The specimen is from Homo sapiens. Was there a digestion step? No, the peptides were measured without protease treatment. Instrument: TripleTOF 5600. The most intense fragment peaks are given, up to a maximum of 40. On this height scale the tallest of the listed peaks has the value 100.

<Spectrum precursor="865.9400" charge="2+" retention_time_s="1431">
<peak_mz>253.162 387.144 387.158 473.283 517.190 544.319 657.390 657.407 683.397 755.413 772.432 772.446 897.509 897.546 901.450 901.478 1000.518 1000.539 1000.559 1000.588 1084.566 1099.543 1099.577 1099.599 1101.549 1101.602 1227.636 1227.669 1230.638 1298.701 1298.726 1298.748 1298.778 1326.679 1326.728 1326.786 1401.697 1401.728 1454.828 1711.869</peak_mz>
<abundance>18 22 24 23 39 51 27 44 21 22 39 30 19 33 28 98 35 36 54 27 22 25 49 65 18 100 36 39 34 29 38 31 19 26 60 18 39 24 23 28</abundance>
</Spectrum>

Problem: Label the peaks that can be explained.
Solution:
473.283 y4
544.319 y5 +A
657.407 y6 +I
772.432 y7 +D
901.478 y8 +E
1000.539 y9 +V
1101.602 y10 +T
1230.638 y11 +E
1401.697 y13 +GN
755.413 y7-NH3
1084.566 y10-NH3
1326.679 y12-H2O

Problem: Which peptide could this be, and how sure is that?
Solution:
#1 ISEGNETVEDIAARLN (99%)

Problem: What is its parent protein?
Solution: Sodium/potassium-transporting ATPase subunit alpha-1 (ATP1A1, P05023), residues 634 to 649; number of other genes with the same peptide: 2.

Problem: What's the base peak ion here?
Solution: m/z 1101.602 is assigned as y10, that is, the last 10 residues (TVEDIAARLN), charge 1+.